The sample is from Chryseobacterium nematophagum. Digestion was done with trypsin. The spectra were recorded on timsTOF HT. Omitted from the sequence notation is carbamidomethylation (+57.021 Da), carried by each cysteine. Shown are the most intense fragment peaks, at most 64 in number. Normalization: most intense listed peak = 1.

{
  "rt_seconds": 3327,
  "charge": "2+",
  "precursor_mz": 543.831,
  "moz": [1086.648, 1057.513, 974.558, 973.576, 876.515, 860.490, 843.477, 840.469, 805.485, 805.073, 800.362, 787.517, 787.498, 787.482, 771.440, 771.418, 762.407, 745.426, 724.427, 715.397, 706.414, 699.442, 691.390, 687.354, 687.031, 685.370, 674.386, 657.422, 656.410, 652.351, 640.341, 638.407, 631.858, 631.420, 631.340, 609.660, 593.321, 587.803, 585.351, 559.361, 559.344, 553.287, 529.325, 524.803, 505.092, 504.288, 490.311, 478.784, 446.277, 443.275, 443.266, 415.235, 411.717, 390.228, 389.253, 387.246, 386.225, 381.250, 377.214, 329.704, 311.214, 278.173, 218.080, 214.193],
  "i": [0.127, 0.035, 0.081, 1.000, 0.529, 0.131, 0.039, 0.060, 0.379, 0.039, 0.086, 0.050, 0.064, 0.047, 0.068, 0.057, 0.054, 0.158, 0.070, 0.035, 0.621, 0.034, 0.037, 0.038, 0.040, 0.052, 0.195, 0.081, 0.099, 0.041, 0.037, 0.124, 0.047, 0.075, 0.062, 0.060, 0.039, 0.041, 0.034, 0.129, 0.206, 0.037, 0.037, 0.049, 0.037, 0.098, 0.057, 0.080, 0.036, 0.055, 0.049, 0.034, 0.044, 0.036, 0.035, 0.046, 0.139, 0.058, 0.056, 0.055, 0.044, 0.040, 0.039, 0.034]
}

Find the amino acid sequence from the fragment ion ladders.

The precursor has m/z 543.831 and charge 2+, which gives a neutral mass of 1085.647 Da.

Start at 19.018 (water plus a proton) and follow the y series from the C-terminus:
y(n) 559.344: +540.326 = an unassigned stretch
y(n) 706.414: +147.070 = F
y(n) 805.485: +99.071 = V
y(n) 876.515: +71.030 = A
y(n) 973.576: +97.061 = P
Delta (MH+ - last y): 113.08 = L/I

Reading the b ions from the N-terminus, with a proton (1.007) as the start:
b(n) 381.250: +380.243 = an unassigned stretch
b(n) 656.410: +275.160 = possibly F + K
From the end of the b ladder to the whole peptide (MH+, less water): 412.23 = an unassigned stretch

Given the precursor mass, the b ion at 656.410 and the y ion at 559.344 break bonds that are 128.09 apart: K

Reading, N- to C-terminus: LPAVFK<412.23> (unresolved stretches are given as masses). Any L could be I.

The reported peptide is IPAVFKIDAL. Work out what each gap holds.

IDAL accounts for the 412.23 gap (calc. 412.232).
Calculated mass 1085.648 Da; observed 1085.647 Da.

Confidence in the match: secure, 99%
Peak identities: 559.344 (y5+), 706.414 (y6+), 805.485 (y7+), 876.515 (y8+), 973.576 (y9+), 381.250 (b4+), 656.410 (b6+), 787.482 (y7-H2O+), 478.784 (y9-NH3++), 638.407 (b6-H2O+), 389.253 (internal FKI), 415.235 (internal PAVF), 446.277 (internal AVFK)